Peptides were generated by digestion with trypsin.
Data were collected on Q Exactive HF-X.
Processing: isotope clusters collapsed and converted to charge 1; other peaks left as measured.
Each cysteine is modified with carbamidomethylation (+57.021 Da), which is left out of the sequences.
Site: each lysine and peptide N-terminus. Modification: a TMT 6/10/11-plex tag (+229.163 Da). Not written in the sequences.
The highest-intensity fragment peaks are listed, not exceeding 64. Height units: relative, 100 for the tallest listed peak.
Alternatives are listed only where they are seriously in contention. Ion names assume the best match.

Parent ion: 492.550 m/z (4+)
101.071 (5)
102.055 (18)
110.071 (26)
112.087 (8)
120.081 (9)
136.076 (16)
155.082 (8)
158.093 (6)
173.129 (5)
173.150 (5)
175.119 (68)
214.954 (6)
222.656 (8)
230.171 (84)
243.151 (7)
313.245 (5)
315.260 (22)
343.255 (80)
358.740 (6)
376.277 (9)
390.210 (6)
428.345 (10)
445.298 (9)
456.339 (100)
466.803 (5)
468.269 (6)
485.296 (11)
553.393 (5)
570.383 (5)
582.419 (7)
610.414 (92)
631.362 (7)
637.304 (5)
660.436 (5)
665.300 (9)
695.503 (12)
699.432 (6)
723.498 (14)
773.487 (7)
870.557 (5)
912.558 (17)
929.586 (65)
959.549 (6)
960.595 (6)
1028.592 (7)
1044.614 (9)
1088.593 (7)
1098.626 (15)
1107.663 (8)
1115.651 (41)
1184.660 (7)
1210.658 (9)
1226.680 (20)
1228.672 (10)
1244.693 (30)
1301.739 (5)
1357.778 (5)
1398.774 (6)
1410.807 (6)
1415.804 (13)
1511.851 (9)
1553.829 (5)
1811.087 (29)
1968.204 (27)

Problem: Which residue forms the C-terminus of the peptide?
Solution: The residue is arginine (R).

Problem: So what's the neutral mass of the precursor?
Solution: Using (m/z − 1.00728) × 4, the mass is 1966.171 Da.

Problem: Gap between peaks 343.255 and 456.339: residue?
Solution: Taking the difference yields 113.084, in agreement with leucine or isoleucine (L/I), residue mass 113.084.

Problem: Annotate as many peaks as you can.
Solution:
mz,ion
102.055,E immonium
112.087,R-NH3 immonium
155.082,int(PG)
158.093,y1-NH3
175.119,y1
230.171,whole tag
243.151,y4++
315.260,a1
343.255,b1
428.345,a2
445.298,int(SK)
456.339,b2
468.269,y4-NH3
485.296,y4
553.393,b3
582.419,a4
610.414,b4
631.362,int(ADSK)
695.503,a5
723.498,b5
912.558,y6-NH3
929.586,y6
1044.614,y7
1098.626,y8-NH3
1115.651,y8
1226.680,y9-H2O
1244.693,y9
1357.778,y10
1511.851,y12

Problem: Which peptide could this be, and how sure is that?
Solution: LLPGLEADSKPGRR
Estimated probability: 0.99

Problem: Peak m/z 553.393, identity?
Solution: The peak at m/z 553.393 is assigned to b3, which represents the first 3 residues (LLP), charge 1+.

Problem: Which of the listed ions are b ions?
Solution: b1, b2, b3, b4 and b5.

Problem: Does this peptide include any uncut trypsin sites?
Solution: After R13; 1 in total.

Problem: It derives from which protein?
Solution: Dynein axonemal assembly factor 5 (DNAAF5, Q86Y56), residues 34 to 47.